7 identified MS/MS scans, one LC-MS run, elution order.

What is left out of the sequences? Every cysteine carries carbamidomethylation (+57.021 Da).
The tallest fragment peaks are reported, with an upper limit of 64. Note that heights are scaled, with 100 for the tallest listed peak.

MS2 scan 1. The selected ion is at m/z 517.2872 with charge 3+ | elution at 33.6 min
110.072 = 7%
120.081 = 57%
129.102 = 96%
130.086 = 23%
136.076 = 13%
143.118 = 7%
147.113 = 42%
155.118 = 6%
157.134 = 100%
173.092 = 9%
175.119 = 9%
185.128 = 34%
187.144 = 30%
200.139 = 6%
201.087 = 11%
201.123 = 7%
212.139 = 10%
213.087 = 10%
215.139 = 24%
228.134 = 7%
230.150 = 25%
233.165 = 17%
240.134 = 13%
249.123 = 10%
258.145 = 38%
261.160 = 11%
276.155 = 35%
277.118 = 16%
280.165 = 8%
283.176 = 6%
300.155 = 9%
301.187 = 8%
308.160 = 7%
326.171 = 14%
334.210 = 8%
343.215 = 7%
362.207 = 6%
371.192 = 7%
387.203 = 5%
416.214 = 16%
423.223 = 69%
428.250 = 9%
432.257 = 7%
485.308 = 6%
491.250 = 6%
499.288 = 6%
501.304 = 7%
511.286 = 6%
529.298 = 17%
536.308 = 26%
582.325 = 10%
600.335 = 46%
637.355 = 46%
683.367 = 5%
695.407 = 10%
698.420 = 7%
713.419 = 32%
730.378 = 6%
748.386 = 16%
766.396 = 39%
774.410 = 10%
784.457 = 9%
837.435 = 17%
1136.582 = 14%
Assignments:
m/z 157.134: a2
m/z 129.102: y1-H2O
m/z 423.223: y3
m/z 120.081: Imm-F
m/z 600.335: b6
m/z 637.355: y5
m/z 147.113: y1
m/z 766.396: y6
m/z 258.145: y2-H2O
m/z 276.155: y2
m/z 185.128: b2
m/z 713.419: b7
m/z 187.144: internal-LT-CO
m/z 536.308: y4
m/z 230.150: internal-TK
m/z 215.139: internal-LT
m/z 130.086: y1-NH3
m/z 233.165: internal-LF-CO
m/z 837.435: y7
m/z 416.214: internal-TKAD
m/z 277.118: internal-FE
m/z 748.386: y6-H2O
m/z 1136.582: y10
m/z 261.160: internal-LF
m/z 201.087: internal-AE
m/z 249.123: internal-FE-CO
m/z 212.139: internal-TK-H2O
m/z 582.325: b6-H2O
m/z 695.407: b7-H2O
m/z 784.457: b8
m/z 173.092: internal-AE-CO
m/z 300.155: internal-ADL
m/z 428.250: internal-KADL
m/z 301.187: internal-TKA
m/z 371.192: internal-ADLA
m/z 362.207: internal-TLF
m/z 485.308: b5
m/z 200.139: internal-KA
m/z 283.176: internal-TKA-H2O
m/z 491.250: internal-ETLF
m/z 511.286: precursor-H2O^3
m/z 683.367: y12^2
Leading candidate: ALTKADLAETLFEK (high, 99%)
Formula: C70H116N16O23
Intensity explained: 84%
Bond coverage: 11 of 13
Species: Aliivibrio salmonicida
Stretches of unproven order: A1-L2, T3-K4

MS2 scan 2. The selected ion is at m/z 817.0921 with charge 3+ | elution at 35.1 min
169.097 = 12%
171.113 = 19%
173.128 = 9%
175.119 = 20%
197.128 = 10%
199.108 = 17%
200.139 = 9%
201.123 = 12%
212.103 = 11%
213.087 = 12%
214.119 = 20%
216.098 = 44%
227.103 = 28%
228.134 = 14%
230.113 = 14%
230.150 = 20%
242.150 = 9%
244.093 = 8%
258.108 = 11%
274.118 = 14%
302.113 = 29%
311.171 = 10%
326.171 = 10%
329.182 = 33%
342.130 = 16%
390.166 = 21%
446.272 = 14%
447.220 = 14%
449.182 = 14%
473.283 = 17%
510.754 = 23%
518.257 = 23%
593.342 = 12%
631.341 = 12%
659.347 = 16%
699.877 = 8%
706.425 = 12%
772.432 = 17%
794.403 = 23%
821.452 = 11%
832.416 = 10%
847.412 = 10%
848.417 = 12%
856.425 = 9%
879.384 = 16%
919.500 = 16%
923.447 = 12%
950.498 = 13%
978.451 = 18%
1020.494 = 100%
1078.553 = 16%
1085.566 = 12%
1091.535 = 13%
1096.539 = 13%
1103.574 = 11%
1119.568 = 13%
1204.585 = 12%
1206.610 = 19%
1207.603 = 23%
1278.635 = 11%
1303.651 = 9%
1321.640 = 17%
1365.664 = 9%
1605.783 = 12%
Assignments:
m/z 1020.494: y9
m/z 329.182: internal-TVQ
m/z 510.754: y9^2
m/z 518.257: y5
m/z 794.403: y7
m/z 390.166: internal-PEY
m/z 230.150: b2
m/z 1078.553: b21-H2O^2
m/z 447.220: y4
m/z 1119.568: y10
m/z 1085.566: b11-H2O
m/z 631.341: y6
m/z 923.447: y8
m/z 1103.574: b11
m/z 832.416: b8
m/z 326.171: internal-VPE
m/z 311.171: internal-TVQ-H2O
Leading candidate: TKPATMTTGLTVQVPEYIANGEK (fairly high, 90%)
Formula: C107H177N27O36S
Intensity explained: 34%
Bond coverage: 10 of 22
Species: Aliivibrio salmonicida
Stretches of unproven order: T1-K2, P3-T8, G9-T11, V12-Q13, N20-K23

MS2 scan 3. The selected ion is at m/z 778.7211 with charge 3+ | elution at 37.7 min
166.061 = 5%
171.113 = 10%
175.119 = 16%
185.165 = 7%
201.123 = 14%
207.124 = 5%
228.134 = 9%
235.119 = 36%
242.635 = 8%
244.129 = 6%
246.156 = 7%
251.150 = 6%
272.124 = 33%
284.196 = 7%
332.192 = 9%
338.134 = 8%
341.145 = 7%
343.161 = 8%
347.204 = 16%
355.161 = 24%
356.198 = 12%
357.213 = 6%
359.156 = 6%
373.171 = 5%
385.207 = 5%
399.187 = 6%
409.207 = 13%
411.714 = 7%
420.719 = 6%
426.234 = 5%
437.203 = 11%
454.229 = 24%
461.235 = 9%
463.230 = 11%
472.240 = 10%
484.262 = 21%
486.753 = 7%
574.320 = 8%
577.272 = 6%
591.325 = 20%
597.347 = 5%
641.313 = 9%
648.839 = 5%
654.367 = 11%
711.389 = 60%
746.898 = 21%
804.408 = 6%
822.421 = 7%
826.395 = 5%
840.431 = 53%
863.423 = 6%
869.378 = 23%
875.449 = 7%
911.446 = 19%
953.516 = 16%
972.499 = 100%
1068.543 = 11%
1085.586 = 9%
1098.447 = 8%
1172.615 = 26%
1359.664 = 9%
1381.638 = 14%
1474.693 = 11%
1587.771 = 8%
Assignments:
m/z 711.389: y7
m/z 840.431: y8
m/z 484.262: y4
m/z 911.446: y17^2
m/z 953.516: y9
m/z 175.119: y1
m/z 347.204: y3
m/z 1381.638: b13
m/z 356.198: y7^2
m/z 1068.543: y10
m/z 654.367: y6
m/z 463.230: internal-DPHL
m/z 1474.693: y14
m/z 171.113: b2
m/z 228.134: internal-GGL
m/z 1359.664: y13
m/z 343.161: internal-IND
m/z 242.635: y4^2
m/z 1587.771: y15
m/z 411.714: y8-H2O^2
m/z 822.421: y8-H2O
m/z 246.156: y2
m/z 284.196: b3
m/z 420.719: y8^2
m/z 373.171: internal-LDGS
m/z 597.347: y5
Leading candidate: GLINDPHLDGSFDIEGGLHTAR (high, 99%)
Formula: C101H156N30O34
Intensity explained: 41%
Bond coverage: 16 of 21
Species: Aliivibrio salmonicida
Stretches of unproven order: G1-L2, N4-D5, P6-H7, G10-F12

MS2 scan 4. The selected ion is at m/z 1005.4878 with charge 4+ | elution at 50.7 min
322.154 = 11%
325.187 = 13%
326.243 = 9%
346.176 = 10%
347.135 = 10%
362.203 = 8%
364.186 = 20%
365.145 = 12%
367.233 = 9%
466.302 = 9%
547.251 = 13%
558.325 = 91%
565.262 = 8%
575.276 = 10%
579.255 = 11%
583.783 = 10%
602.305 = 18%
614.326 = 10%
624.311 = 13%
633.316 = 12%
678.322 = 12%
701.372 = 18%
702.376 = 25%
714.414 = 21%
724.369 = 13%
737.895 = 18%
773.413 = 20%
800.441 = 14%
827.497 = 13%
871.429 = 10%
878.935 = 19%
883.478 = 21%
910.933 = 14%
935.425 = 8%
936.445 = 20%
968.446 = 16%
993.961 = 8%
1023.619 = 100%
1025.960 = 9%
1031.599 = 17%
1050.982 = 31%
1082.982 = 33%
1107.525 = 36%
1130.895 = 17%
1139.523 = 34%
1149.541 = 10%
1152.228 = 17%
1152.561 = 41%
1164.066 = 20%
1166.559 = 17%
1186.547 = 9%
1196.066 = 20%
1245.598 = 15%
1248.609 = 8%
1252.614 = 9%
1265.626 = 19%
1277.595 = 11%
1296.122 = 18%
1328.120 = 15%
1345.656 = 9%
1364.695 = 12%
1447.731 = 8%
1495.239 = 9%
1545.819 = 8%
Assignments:
m/z 1152.561: y30^3 M+1
m/z 1107.525: y18-CH4SO^2
m/z 1139.523: y18^2
m/z 1082.982: y17^2
m/z 1050.982: y17-CH4SO^2
m/z 364.186: b3
m/z 1196.066: y19^2
m/z 1164.066: y19-CH4SO^2
m/z 936.445: y15-CH4SO^2
m/z 878.935: y14-CH4SO^2
m/z 1265.626: b13
m/z 1296.122: y21-CH4SO^2
m/z 1152.228: y30^3
m/z 1166.559: b12
m/z 968.446: y15^2
m/z 1245.598: y20-CH4SO^2
m/z 1328.120: y21^2
m/z 910.933: y14^2
m/z 624.311: b13-H2O^2
m/z 724.369: b15-H2O^2
m/z 547.251: b5-H2O
m/z 1364.695: b14
m/z 365.145: internal-YSN
m/z 633.316: b13^2
m/z 678.322: y5
m/z 322.154: y2
m/z 1277.595: y20^2
m/z 579.255: y4
m/z 346.176: b3-H2O
m/z 614.326: y5-CH4SO
m/z 871.429: y7-CH4SO
m/z 1149.541: b12-NH3
m/z 347.135: internal-YSN-H2O
m/z 583.783: b12^2
m/z 1025.960: y16^2
m/z 1186.547: y9-CH4SO
m/z 1447.731: b15-H2O
m/z 1248.609: b13-NH3
m/z 993.961: y16-CH4SO^2
m/z 935.425: y7
m/z 565.262: b5
Leading candidate: SIYSNPPAHGAAVVTYILNDDALRTEWEQEVQEM(ox)R (fairly high, 90%)
Formula: C175H268N48O59S
Intensity explained: 57%
Bond coverage: 16 of 34
Species: Aliivibrio salmonicida
Stretches of unproven order: S1-Y3, S4-N5, P6-A12, A22-E28, Q29-E30, Q32-E33, M34-R35
Looks chimeric with: VIIAGAGGAAHLPGM(ox)AAAFTSIPVLGVPVQSK, charge 3, m/z 1006.23; its peaks: b3 326.243, y3 362.203, y5 558.325, y7 714.414, y8 827.497, y10 1023.619, b12 1031.599, b18 1545.819

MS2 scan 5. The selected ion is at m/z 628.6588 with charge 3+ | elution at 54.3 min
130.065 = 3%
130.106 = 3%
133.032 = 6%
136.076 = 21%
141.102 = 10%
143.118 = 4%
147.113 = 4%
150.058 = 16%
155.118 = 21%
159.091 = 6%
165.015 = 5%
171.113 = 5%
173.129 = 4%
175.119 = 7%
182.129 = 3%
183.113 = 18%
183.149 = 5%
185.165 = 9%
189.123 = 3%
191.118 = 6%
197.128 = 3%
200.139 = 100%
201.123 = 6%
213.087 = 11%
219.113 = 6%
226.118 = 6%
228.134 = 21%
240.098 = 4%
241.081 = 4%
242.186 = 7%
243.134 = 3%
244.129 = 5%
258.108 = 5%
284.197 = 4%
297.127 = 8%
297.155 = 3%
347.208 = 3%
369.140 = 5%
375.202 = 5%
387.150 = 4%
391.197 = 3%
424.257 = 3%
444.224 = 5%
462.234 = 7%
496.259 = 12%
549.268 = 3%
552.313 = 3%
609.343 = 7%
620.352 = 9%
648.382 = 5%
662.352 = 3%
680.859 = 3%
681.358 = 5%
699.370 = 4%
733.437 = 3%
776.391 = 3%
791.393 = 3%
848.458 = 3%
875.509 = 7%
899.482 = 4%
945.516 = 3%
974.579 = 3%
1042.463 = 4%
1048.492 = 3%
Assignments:
m/z 200.139: a2
m/z 228.134: b2
m/z 150.058: y1
m/z 496.259: y4
m/z 297.127: y2
m/z 462.234: internal-FDKA
m/z 609.343: y5
m/z 369.140: internal-EEQ-H2O
m/z 375.202: b3
m/z 387.150: internal-EEQ
m/z 776.391: b7
m/z 347.208: a3
m/z 391.197: internal-FDK
Leading candidate: NIFDKASIEEQLKAFM (fairly high, 90%)
Formula: C85H134N20O26S
Intensity explained: 40%
Bond coverage: 7 of 15
Species: Aliivibrio salmonicida
Stretches of unproven order: N1-I2, D4-S7, I8-Q11, K13-A14

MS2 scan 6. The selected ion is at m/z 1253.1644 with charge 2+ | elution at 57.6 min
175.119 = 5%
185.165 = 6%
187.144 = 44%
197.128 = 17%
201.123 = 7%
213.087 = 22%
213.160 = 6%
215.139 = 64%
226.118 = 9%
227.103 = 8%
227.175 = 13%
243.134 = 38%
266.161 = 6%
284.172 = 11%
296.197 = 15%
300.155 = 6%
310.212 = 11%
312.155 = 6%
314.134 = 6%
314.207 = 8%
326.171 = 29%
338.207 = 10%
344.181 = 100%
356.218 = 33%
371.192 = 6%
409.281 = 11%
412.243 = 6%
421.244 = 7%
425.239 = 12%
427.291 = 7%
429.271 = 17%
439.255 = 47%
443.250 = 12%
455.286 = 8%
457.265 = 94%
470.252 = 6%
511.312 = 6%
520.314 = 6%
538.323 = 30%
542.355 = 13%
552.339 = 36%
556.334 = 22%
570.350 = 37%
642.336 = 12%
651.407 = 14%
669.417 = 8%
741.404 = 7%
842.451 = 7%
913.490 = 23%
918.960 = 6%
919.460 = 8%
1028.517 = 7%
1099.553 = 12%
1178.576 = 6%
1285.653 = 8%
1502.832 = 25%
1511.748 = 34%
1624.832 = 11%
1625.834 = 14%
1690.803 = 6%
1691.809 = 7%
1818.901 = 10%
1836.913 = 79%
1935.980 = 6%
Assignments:
m/z 344.181: b3
m/z 457.265: b4
m/z 1836.913: y17
m/z 215.139: b2
m/z 439.255: b4-H2O
m/z 187.144: a2
m/z 243.134: internal-IE
m/z 570.350: b5
m/z 552.339: b5-H2O
m/z 1511.748: y14
m/z 356.218: internal-IEI
m/z 326.171: b3-H2O
m/z 913.490: y8
m/z 213.087: internal-PD
m/z 197.128: b2-H2O
m/z 429.271: a4
m/z 651.407: b6-H2O
m/z 1625.834: y15 M+1
m/z 227.175: internal-IL
m/z 542.355: a5
m/z 1099.553: y10
m/z 642.336: y5
m/z 425.239: internal-LVPD
m/z 310.212: internal-LVP
m/z 1624.832: y15
m/z 284.172: y2
m/z 338.207: internal-IEI-H2O
m/z 1818.901: y17-H2O
m/z 919.460: y17^2 M+1
m/z 669.417: b6
m/z 455.286: internal-EILV
m/z 1285.653: y12
m/z 227.103: internal-PE
m/z 1028.517: y9
m/z 741.404: y6
m/z 842.451: y7
m/z 201.123: internal-TV
m/z 312.155: internal-VPD
m/z 470.252: y3
m/z 1935.980: y18
m/z 213.160: internal-LV
m/z 266.161: y2-H2O
m/z 314.134: internal-PES
m/z 918.960: y17^2
m/z 185.165: internal-LV-CO
Leading candidate: TIEILVPDLPESVADATVATWHK (high, 99%)
Formula: C114H181N27O36
Intensity explained: 83%
Bond coverage: 16 of 22
Species: Aliivibrio salmonicida
Stretches of unproven order: T1-I2, P7-D8, P10-E11, S12-V13, A19-T20, H22-K23

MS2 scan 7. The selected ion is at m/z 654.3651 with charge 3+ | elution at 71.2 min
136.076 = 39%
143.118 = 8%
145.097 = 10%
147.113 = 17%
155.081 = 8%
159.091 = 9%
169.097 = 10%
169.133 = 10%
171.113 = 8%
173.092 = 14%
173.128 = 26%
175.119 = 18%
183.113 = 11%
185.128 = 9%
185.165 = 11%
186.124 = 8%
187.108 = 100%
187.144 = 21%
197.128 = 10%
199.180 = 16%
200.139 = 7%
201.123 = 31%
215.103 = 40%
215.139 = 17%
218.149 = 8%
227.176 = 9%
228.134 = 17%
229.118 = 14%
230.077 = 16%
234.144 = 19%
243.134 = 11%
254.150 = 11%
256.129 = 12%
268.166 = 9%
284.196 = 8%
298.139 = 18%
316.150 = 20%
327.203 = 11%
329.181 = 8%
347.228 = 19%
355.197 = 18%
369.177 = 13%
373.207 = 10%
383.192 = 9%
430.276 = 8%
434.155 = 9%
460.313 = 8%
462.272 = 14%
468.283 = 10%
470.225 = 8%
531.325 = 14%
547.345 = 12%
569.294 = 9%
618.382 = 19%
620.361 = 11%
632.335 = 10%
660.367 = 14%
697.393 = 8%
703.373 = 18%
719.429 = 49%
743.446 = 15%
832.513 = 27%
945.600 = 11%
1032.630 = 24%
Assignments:
m/z 187.108: a2
m/z 719.429: y7
m/z 215.103: b2
m/z 201.123: internal-VT
m/z 832.513: y8
m/z 173.128: internal-VT-CO
m/z 1032.630: y10
m/z 316.150: b3
m/z 234.144: y2
m/z 618.382: y6
m/z 347.228: y3
m/z 298.139: b3-H2O
m/z 228.134: internal-NI
m/z 147.113: y1
m/z 230.077: internal-DN
m/z 199.180: internal-LI-CO
m/z 173.092: internal-TA
m/z 369.177: b4-H2O
m/z 547.345: y5
m/z 945.600: y9
m/z 183.113: internal-VT-H2O
m/z 145.097: internal-TA-CO
m/z 373.207: internal-VTAT
m/z 569.294: b6-H2O
m/z 227.176: internal-LI
m/z 460.313: y4
m/z 470.225: b5-H2O
m/z 155.081: internal-TA-H2O
m/z 200.139: internal-NI-CO
Leading candidate: DVTATVDNISLITASILSK (high, 99%)
Formula: C85H149N21O31
Intensity explained: 58%
Bond coverage: 12 of 18
Species: Aliivibrio salmonicida
Stretches of unproven order: D1-V2, A4-I9
Looks chimeric with: TINLGNEEGIINVLEEDVETAALR, charge 4, m/z 653.84; its peaks: y1 175.119, b2 215.139, b3 329.181, y4 430.276, y5 531.325, y6 660.367

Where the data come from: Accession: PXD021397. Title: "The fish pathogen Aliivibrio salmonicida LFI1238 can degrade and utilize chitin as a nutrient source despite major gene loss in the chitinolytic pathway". Derived from Aliivibrio salmonicida LFI1238. Experimental condition: strain: LFI1238; medium: minimal medium with 1% beta-chitin as sole carbon source; time: mid-exponential phase. Protease for the digest: trypsin. Spectra were acquired by HCD fragmentation; the instrument was Q Exactive.